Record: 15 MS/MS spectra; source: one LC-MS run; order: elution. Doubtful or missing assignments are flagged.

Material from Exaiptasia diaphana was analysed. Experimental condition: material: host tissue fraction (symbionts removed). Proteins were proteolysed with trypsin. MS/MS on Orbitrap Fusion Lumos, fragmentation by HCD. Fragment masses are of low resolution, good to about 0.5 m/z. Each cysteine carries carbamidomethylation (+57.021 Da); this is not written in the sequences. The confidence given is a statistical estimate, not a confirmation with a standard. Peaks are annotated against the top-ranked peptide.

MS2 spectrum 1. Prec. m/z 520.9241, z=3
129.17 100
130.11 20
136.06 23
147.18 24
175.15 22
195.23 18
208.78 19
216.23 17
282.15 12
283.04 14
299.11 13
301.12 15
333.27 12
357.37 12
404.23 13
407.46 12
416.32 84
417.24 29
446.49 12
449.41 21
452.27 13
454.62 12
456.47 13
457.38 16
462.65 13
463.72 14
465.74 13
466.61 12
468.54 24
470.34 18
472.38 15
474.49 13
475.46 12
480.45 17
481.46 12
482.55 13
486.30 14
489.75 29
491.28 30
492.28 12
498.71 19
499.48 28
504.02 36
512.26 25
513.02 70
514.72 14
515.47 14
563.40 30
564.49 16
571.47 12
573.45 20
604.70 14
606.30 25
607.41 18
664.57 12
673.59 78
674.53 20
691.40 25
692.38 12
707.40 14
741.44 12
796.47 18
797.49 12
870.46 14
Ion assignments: 175.15 -> y1, 216.23 -> b2, 416.32 -> y4, 417.24 -> y4 iso1, 563.40 -> y5, 573.45 -> b9++, 673.59 -> y11++, 691.40 -> y6, 692.38 -> y6 iso1, 741.44 -> b6, 870.46 -> b7
Interpretation: SKHECVEKFPSGR
Certainty: fairly high
Monoisotopic mass: 1559.7515 Da | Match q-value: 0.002 | Protein's organism: Exaiptasia diaphana | Order taken from the database: S1-K2, H3-V6, P10-G12

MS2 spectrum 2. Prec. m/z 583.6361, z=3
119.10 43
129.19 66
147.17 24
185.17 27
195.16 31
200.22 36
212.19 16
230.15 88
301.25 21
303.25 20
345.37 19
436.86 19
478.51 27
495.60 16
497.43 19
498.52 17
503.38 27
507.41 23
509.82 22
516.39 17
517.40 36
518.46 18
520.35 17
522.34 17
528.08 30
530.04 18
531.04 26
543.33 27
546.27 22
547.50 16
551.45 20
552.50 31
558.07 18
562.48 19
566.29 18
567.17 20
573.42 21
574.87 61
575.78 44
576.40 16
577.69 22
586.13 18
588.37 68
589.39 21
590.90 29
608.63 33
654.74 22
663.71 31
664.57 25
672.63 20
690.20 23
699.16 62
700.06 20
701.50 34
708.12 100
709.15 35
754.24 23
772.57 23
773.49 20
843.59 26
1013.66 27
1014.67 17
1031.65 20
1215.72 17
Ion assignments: nothing assigned
Interpretation: unknown

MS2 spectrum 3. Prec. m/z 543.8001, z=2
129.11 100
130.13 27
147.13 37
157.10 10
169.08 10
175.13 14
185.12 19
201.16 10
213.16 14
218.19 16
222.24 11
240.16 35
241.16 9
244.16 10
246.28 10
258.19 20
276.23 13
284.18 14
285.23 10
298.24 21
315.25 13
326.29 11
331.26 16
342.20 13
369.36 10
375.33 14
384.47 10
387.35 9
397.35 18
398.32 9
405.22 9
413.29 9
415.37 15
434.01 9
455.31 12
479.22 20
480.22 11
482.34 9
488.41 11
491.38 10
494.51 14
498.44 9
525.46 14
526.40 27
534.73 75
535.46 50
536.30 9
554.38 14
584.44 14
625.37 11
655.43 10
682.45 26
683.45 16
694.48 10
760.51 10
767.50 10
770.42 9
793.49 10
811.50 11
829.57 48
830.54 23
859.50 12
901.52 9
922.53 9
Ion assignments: 129.11 -> y1-H2O, 147.13 -> y1, 240.16 -> b2-H2O, 258.19 -> b2, 276.23 -> y2, 375.33 -> y3, 387.35 -> b3-H2O, 405.22 -> b3, 415.37 -> y7++, 488.41 -> y4, 534.73 -> precursor-H2O++, 625.37 -> y5, 682.45 -> y6, 694.48 -> b6-H2O, 793.49 -> b7-H2O, 811.50 -> b7, 829.57 -> y7, 830.54 -> y7 iso1, 922.53 -> b8-H2O
Interpretation: EKFGHLVEK
Certainty: high
Monoisotopic mass: 1085.5869 Da | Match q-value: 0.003 | Protein's organism: Exaiptasia diaphana | Order taken from the database: E1-K2

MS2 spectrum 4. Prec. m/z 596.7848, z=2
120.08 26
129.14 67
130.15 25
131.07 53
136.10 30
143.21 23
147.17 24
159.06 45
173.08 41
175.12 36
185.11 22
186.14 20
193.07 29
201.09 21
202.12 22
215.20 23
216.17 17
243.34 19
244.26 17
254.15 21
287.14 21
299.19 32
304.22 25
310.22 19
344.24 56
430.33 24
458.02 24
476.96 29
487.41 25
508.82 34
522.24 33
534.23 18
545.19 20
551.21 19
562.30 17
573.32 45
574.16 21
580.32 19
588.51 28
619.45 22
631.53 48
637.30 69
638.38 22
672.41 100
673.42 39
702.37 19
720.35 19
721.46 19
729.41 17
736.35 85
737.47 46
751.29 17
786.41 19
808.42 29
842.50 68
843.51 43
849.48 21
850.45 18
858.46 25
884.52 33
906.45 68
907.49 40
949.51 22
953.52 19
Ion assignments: 131.07 -> a2, 159.06 -> b2, 175.12 -> y1, 287.14 -> b3, 304.22 -> y2-H2O, 344.24 -> b4, 522.24 -> y4, 637.30 -> y5, 638.38 -> y5 iso1, 736.35 -> y6, 737.47 -> y6 iso1, 849.48 -> y7, 906.45 -> y8, 907.49 -> y8 iso1
Interpretation: SAQGIVDEAM[Oxidation]R
Certainty: fairly high
Monoisotopic mass: 1191.5554 Da | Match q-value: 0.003 | Protein's organism: Exaiptasia diaphana | Order taken from the database: S1-A2, E8-M10

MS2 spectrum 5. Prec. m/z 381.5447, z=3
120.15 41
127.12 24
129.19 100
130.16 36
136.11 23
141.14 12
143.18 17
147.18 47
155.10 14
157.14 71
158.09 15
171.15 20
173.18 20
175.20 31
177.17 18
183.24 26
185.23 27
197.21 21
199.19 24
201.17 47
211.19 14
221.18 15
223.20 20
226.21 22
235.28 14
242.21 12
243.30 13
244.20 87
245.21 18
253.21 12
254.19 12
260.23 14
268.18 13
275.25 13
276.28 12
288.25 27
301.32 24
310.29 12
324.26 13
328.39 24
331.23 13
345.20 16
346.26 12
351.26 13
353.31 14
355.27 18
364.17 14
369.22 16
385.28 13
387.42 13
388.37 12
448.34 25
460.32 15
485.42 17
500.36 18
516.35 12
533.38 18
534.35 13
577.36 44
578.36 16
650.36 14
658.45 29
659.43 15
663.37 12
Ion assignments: nothing assigned
Interpretation: unassigned

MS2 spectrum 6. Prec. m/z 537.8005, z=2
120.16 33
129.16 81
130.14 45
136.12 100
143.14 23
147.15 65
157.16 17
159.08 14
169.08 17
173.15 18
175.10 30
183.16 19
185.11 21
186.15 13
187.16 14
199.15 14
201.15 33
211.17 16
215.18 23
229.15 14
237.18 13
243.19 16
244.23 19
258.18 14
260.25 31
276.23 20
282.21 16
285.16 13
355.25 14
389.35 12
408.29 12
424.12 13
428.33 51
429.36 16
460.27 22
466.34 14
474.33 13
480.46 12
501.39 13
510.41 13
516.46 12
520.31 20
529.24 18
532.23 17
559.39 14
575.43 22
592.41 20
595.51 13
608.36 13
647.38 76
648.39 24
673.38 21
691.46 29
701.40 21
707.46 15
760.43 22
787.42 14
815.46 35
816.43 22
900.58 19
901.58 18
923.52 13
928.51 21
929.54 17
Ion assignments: 120.16 -> imm F, 129.16 -> y1-H2O, 147.15 -> y1, 201.15 -> a2, 211.17 -> b2-H2O, 229.15 -> b2, 243.19 -> y2-NH3, 260.25 -> y2, 428.33 -> y4, 429.36 -> y4 iso1, 480.46 -> y8++, 532.23 -> b4, 647.38 -> b5, 648.39 -> b5 iso1, 815.46 -> b7, 816.43 -> b7 iso1, 900.58 -> a8, 928.51 -> b8
Interpretation: DIFRDPALK
Certainty: fairly high
Monoisotopic mass: 1073.5869 Da | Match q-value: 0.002 | Protein's organism: Exaiptasia diaphana | Order taken from the database: F3-R4, P6-A7

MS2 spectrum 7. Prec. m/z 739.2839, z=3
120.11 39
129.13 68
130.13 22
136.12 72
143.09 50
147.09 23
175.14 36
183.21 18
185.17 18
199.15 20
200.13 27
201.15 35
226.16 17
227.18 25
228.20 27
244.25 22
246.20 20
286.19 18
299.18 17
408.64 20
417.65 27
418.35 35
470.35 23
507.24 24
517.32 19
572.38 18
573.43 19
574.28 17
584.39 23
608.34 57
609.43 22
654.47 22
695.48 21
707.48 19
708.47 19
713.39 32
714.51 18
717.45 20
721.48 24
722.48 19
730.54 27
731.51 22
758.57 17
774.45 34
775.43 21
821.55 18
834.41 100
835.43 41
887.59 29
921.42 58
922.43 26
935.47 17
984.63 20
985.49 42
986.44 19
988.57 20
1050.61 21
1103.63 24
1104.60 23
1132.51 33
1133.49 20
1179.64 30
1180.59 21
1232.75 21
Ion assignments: 120.11 -> imm F, 136.12 -> imm Y, 175.14 -> y1, 418.35 -> b3, 507.24 -> y4, 608.34 -> y5, 609.43 -> y5 iso1, 713.39 -> a5, 834.41 -> y7, 835.43 -> y7 iso1, 921.42 -> y8, 922.43 -> y8 iso1, 985.49 -> b7, 986.44 -> b7 iso1, 1132.51 -> b8, 1133.49 -> b8 iso1
Interpretation: KCECYEDFYSPETGCDR
Certainty: high
Monoisotopic mass: 2214.8293 Da | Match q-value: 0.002 | Protein's organism: Exaiptasia diaphana | Order taken from the database: K1-E3, C4-D7, P11-E12, G14-D16

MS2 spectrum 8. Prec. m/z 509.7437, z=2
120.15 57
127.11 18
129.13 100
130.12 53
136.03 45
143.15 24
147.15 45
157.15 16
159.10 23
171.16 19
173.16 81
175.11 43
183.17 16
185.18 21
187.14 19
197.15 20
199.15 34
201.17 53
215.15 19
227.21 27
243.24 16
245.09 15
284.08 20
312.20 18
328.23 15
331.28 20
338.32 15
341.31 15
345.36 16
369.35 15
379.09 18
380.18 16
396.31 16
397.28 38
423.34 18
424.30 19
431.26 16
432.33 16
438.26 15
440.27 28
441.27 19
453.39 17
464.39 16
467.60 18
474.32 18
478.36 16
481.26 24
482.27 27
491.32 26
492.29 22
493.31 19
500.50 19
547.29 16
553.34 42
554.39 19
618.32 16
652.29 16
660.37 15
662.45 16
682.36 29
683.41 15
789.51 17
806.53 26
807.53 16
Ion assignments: nothing assigned
Interpretation: no confident match

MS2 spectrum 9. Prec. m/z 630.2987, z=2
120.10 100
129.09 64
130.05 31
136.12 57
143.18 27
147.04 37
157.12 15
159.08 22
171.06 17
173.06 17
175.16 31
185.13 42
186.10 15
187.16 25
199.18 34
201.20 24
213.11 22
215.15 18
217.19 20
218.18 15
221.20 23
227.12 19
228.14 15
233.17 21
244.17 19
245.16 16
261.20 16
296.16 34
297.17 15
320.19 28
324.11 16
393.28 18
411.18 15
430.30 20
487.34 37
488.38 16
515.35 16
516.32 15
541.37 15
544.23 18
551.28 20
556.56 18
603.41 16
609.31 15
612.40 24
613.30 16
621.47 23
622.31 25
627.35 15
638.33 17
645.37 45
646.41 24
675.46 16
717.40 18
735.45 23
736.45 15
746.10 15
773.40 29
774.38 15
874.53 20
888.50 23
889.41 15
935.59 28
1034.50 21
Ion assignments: 120.10 -> imm F, 129.09 -> y1-H2O, 147.04 -> y1, 430.30 -> y4, 487.34 -> y5, 488.38 -> y5 iso1, 544.23 -> b5, 621.47 -> precursor-H2O++, 627.35 -> y7-H2O, 645.37 -> y7, 646.41 -> y7 iso1, 773.40 -> y9 or b8, 888.50 -> y10, 889.41 -> y10 iso1
Interpretation: [Gln->pyro-Glu]-QLFDGAGTGPGEK
Certainty: fairly high
Monoisotopic mass: 1258.5830 Da | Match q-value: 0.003 | Protein's organism: Exaiptasia diaphana | Order taken from the database: Q1-F3, D4-G5, G7-T8, P10-E12

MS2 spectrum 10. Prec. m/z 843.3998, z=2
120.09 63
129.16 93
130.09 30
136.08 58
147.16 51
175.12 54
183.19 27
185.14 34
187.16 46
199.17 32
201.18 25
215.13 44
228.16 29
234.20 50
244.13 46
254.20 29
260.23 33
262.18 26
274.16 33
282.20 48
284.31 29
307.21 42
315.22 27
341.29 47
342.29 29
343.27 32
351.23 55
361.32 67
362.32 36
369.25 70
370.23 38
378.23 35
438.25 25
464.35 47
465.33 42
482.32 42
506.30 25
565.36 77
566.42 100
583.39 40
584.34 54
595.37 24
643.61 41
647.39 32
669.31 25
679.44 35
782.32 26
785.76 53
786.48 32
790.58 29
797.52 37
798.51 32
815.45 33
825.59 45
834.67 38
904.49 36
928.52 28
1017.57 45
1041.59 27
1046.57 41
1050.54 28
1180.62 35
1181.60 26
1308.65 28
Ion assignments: 120.09 -> imm F, 129.16 -> y1-H2O, 136.08 -> imm Y, 147.16 -> y1, 307.21 -> y2, 378.23 -> y3, 506.30 -> y4, 647.39 -> b5, 669.31 -> y5, 782.32 -> y6, 834.67 -> precursor-H2O++, 904.49 -> b7, 1017.57 -> b8, 1180.62 -> b9, 1181.60 -> b9 iso1, 1308.65 -> b10
Interpretation: DFRLDQELYQACK
Certainty: high
Monoisotopic mass: 1684.7879 Da | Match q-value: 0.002 | Order taken from the database: D1-D5, Q6-E7

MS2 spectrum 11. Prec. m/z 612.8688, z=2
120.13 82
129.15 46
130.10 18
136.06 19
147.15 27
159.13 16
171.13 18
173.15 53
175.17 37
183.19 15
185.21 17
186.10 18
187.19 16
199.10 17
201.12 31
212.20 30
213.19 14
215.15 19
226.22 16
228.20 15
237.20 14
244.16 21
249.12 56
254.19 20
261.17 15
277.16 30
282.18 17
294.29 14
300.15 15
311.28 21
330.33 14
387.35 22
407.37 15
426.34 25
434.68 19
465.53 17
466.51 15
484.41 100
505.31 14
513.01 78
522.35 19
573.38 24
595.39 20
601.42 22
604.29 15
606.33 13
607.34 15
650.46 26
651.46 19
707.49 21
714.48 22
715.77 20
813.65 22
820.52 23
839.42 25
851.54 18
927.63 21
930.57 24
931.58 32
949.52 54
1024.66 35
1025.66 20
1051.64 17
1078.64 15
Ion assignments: 129.15 -> y1-H2O, 147.15 -> y1, 173.15 -> a2, 183.19 -> b2-H2O, 201.12 -> b2, 244.16 -> y2-NH3, 261.17 -> y2, 407.37 -> y7++, 513.01 -> y9++, 601.42 -> y5, 606.33 -> b6-H2O, 607.34 -> b6-NH3, 714.48 -> y6, 813.65 -> y7, 851.54 -> b8, 927.63 -> y8, 1024.66 -> y9, 1025.66 -> y9 iso1, 1078.64 -> b10
Interpretation: TVPNVINLLNK
Certainty: high
Monoisotopic mass: 1223.7238 Da | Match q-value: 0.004 | Protein's organism: Exaiptasia diaphana | Order taken from the database: T1-V2, N7-L8

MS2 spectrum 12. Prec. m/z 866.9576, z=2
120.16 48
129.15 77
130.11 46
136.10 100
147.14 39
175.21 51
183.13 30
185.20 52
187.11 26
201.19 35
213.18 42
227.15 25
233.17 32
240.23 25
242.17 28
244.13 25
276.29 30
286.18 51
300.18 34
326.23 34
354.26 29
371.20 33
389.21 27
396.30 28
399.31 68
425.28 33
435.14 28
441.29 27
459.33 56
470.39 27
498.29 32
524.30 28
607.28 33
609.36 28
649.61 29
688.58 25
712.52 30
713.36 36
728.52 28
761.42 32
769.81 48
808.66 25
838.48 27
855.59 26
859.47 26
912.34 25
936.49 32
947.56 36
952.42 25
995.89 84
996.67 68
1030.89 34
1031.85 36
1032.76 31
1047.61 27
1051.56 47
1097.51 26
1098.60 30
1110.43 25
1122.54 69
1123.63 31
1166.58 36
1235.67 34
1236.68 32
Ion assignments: 120.16 -> imm F, 129.15 -> y1-H2O, 147.14 -> y1, 185.20 -> a2, 213.18 -> b2, 242.17 -> a3, 276.29 -> y2-H2O, 399.31 -> b4, 470.39 -> a5, 498.29 -> b5, 607.28 -> y5, 609.36 -> y12-H2O++, 808.66 -> y16-H2O++, 936.49 -> y9, 1051.56 -> y10, 1122.54 -> y11, 1123.63 -> y11 iso1, 1235.67 -> y12, 1236.68 -> y12 iso1
Interpretation: VLGEVIADNGGTEIAFK
Certainty: high
Monoisotopic mass: 1731.9043 Da | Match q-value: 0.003 | Protein's organism: Exaiptasia diaphana | Order taken from the database: V1-L2, G3-E4, N9-T12, E13-F16

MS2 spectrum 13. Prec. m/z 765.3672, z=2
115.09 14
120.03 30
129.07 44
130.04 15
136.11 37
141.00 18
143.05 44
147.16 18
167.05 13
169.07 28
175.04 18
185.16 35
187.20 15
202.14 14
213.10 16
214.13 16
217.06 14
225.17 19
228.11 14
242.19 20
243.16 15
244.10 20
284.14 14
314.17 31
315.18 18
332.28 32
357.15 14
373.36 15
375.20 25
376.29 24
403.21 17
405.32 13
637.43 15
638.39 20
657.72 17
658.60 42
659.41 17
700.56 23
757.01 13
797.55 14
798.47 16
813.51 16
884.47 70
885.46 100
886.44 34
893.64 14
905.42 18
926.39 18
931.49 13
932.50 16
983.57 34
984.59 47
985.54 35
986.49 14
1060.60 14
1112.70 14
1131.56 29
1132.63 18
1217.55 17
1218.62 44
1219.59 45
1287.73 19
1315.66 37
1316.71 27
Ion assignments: nothing assigned
Interpretation: no peptide assigned

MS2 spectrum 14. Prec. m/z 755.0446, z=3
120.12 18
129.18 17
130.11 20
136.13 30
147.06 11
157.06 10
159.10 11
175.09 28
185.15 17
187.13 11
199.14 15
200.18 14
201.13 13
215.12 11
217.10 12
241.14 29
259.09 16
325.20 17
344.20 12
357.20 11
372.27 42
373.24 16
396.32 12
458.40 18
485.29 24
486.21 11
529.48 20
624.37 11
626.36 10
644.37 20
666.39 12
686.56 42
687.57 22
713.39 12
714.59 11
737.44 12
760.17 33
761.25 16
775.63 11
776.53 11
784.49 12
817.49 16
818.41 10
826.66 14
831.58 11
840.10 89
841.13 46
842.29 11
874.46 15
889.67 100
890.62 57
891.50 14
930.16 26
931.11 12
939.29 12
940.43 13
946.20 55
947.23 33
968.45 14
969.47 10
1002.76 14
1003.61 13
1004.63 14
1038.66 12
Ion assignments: nothing assigned
Interpretation: unassigned

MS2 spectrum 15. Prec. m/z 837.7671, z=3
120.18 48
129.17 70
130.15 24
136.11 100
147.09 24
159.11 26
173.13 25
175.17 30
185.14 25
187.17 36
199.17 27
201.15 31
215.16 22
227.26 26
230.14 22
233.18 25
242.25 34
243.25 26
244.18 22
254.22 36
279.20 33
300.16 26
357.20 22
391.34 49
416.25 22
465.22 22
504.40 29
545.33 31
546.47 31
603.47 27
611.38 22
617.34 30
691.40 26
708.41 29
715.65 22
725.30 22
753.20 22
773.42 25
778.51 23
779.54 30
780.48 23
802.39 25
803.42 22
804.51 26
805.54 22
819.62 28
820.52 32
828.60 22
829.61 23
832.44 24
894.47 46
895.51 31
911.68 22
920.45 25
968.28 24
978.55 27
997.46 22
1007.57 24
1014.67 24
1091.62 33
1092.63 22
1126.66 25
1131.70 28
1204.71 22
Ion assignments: nothing assigned
Interpretation: unidentified